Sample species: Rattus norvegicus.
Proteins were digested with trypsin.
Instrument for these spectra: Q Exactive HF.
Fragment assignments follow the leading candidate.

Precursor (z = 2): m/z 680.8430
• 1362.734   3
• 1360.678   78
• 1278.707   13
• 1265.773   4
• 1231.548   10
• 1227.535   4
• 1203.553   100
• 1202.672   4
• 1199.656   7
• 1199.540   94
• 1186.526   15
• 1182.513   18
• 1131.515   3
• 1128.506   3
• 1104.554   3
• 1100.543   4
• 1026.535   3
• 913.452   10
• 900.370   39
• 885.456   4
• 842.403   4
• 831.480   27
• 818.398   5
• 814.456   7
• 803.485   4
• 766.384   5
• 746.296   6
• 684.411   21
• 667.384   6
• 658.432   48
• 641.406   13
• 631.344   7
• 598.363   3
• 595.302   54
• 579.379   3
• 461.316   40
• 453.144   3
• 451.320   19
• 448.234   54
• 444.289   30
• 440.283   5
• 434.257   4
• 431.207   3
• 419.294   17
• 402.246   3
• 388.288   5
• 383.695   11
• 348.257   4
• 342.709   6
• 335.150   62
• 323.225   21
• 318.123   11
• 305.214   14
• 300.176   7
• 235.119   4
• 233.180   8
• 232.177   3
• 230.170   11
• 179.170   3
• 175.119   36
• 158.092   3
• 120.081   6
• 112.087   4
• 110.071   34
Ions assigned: R-NH3 immonium at 112.087 | F immonium at 120.081 | y1-NH3 at 158.092 | y1 at 175.119 | intact tag at 305.214 | y2-NH3 at 318.123 | y2 at 335.150 | b4²⁺ at 383.695 | y3-NH3 at 431.207 | y3 at 448.234 | int PGC(triox)F at 453.144 | b1 at 461.316 | y4 at 595.302 | b3-NH3 at 598.363 | y5 at 746.296 | b4 at 766.384 | a5 at 885.456 | y7 at 900.370 | b5 at 913.452 | b6 at 1026.535 | parent at 1360.678
Sequence: (tmtpro)-RPGC(triox)FLC(cam)R
Probability: 0.90
Close rivals: none
Formula: C50[13C]7H94N16[15N]2O16S2; Error: +0.2 ppm; Intensity explained: 42%; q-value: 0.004; Measured neutral mass: 1359.671 Da